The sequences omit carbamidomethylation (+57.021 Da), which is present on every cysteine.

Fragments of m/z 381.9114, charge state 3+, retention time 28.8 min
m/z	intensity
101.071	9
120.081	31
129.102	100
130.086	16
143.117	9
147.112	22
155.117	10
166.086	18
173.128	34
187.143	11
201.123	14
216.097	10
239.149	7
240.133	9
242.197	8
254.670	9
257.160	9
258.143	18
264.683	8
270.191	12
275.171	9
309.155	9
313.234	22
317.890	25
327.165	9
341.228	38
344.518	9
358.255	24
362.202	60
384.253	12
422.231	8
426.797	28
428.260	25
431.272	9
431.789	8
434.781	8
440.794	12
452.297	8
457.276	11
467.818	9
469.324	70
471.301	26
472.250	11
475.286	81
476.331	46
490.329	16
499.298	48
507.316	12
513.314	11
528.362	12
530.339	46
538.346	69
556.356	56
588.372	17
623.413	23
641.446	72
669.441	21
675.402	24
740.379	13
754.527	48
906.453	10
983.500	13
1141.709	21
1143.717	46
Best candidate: RIAKSILSQK (prob. 99%)
Modified residues: none
Bonds covered: 8 of 9
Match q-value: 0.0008
From protein: LINE-1 retrotransposable element ORF2 protein (O00370)
Observed mass: 1142.712 Da
Residues whose order the peaks leave open: R1-I2
Annotation: 147.11 y1, 275.17 y2, 362.20 y3, 475.29 y4, 588.37 y5, 675.40 y6, 270.19 b2, 341.23 b3, 469.32 b4, 556.36 b5, 669.44 b6, 129.10 y1-H2O, 130.09 y1-NH3, 257.16 y2-H2O, 258.14 y2-NH3, 457.28 y4-H2O, 452.30 b4-NH3, 538.35 b5-H2O, 242.20 a2, 313.23 a3, 528.36 a5, 641.45 a6, 1143.72 parent, 101.07 Q immonium
Apparently also in the isolation window: RTLGAIVRQK, charge 3, m/z 381.24; its peaks: 428.26 b4, 431.27 y3, 499.30 b5, 530.34 y4

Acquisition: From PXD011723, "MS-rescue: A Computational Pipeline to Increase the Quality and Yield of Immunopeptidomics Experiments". The sample was prepared from Homo sapiens. No protease step here; the peptides were measured undigested. Acquisition instrument: Orbitrap Fusion Lumos.